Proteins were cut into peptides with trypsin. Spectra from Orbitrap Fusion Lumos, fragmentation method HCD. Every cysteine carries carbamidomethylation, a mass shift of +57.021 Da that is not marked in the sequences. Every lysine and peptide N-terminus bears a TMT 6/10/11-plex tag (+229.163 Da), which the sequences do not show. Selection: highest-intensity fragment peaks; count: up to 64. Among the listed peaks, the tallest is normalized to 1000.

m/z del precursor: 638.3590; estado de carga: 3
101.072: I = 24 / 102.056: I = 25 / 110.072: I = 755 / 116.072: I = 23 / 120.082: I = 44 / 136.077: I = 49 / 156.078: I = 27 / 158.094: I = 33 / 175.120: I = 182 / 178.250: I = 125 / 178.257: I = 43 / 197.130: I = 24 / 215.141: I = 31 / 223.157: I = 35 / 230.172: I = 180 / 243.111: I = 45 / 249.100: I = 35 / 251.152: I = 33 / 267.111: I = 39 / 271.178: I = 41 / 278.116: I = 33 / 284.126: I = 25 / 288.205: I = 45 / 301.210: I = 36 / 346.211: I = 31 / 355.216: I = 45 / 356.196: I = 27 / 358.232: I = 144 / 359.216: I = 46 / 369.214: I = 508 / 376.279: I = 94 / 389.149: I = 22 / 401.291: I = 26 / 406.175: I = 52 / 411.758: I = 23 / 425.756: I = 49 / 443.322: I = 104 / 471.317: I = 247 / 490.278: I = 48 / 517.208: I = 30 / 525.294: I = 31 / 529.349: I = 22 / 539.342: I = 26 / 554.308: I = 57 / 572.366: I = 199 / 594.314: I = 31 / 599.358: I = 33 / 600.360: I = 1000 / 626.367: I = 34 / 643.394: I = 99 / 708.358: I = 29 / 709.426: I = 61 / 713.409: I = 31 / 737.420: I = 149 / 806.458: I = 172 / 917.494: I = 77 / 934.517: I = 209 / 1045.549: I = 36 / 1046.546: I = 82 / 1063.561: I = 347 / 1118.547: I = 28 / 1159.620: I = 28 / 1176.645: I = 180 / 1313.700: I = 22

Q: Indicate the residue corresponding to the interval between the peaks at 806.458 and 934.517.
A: The step is 128.059; glutamine (Q) has residue mass 128.059 and matches it.

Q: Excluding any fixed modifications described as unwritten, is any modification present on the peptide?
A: None to report.

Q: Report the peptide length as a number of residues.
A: Its length is 14 residues.

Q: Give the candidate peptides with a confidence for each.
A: AGLEHLEQYNQLLR
Est. probability: 99%
Other candidates: none close

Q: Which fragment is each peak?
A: 101.07 (imm Q); 102.06 (imm E); 110.07 (imm H); 136.08 (imm Y); 158.09 (y1-NH3); 175.12 (y1); 223.16 (HL-CO internal); 230.17 (cleaved tag); 243.11 (NQ internal); 249.10 (EH-H2O internal); 251.15 (HL internal); 267.11 (EH internal); 271.18 (y2-NH3); 278.12 (YN internal); 288.21 (y2); 301.21 (b1); 356.20 (NQL internal); 358.23 (b2); 369.21 (b5^2); 401.29 (y3); 406.18 (QYN internal); 425.76 (b6^2); 443.32 (a3); 471.32 (b3); 490.28 (b7^2); 529.35 (y4); 554.31 (b8^2); 572.37 (a4); 600.36 (b4); 626.37 (y5-NH3); 643.39 (y5); 709.43 (a5); 737.42 (b5); 806.46 (y6); 917.49 (y7-NH3); 934.52 (y7); 1045.55 (y8-H2O); 1063.56 (y8); 1159.62 (y9-NH3); 1176.65 (y9); 1313.70 (y10)

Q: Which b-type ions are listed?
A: b1, b2, b3, b4, b5, b6, b7 and b8.